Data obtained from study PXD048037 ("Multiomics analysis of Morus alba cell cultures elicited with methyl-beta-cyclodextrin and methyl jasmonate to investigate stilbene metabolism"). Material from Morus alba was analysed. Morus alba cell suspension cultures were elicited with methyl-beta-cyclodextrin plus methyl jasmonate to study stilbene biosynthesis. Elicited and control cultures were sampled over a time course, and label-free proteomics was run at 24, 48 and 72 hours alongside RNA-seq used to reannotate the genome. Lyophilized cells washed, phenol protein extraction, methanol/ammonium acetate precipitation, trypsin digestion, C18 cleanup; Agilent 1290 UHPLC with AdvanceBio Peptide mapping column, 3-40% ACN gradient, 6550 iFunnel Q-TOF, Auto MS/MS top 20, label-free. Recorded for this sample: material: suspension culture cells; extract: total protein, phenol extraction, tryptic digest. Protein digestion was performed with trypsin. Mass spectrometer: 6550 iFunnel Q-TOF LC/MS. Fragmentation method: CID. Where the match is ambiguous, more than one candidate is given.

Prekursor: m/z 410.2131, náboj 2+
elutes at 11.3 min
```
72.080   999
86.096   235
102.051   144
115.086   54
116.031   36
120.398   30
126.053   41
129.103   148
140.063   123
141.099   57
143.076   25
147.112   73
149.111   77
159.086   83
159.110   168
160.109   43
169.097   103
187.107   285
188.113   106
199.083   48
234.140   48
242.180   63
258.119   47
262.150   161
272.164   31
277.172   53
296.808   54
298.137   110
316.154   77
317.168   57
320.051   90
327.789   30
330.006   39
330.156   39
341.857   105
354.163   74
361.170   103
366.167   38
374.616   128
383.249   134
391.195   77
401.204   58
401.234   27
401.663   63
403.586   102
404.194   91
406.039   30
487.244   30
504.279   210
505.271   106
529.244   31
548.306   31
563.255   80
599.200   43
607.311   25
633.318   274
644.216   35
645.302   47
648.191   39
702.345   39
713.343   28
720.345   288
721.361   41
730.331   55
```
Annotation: 72.080 (immonium V), 720.345 (y6), 187.107 (b2), 633.318 (y5), 86.096 (immonium L/I), 504.279 (y4), 159.110 (a2), 262.150 (y2), 298.137 (b3-H2O), 169.097 (b2-H2O), 316.154 (b3), 391.195 (y3), 401.204 (prec-H2O 2+), 317.168 (y5 2+), 645.302 (b6), 702.345 (y6-H2O), 487.244 (y4-NH3)
Leading candidate: VSELESR (confident)
Matched intensity: 52%; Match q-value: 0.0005; From protein: BAG family molecular chaperone regulator 7 (L484_003384, W9S1M7); Neutral mass: 818.412 Da